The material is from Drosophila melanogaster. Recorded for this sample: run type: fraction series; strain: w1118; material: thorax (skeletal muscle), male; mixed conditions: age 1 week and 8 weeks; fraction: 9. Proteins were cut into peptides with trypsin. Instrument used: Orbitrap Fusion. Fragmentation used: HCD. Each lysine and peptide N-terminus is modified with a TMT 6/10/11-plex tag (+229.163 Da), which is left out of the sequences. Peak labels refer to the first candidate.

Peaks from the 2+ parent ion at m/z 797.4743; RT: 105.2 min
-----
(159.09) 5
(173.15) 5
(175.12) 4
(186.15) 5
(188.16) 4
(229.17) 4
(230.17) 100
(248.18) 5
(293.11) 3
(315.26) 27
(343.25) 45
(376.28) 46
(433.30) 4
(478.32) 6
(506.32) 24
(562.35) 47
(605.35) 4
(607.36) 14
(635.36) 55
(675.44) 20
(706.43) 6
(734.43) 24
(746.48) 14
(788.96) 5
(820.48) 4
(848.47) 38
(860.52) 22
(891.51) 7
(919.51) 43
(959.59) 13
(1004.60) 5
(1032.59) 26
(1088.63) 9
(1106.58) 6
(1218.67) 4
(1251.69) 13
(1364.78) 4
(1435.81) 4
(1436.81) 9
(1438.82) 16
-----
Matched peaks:
376.28  y1 +K
562.35  y2 +W
675.44  y3 +L
746.48  y4 +A
860.52  y5 +N
959.59  y6 +V
1088.63  y7 +E
1251.69  y8 +Y
343.25  b1 +L
506.32  b2 +Y
635.36  b3 +E
734.43  b4 +V
848.47  b5 +N
919.51  b6 +A
1032.59  b7 +L
1218.67  b8 +W
315.26  a1
478.32  a2
607.36  a3
706.43  a4
820.48  a5
891.51  a6
1004.60  a7
788.96  prec-NH3^2
293.11  int. YE
159.09  imm. W
230.17  tag ion
Best hit: LYEVNALWK
Assignment confidence: 0.99
Modified residues: only the fixed ones
Formula: C71[13C]8H122N14[15N]2O18
Calculated mass: 1592.9332 Da
Bonds covered: 8 of 8
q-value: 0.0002
Precursor neutral mass: 1592.934 Da
Order not shown by the fragments: none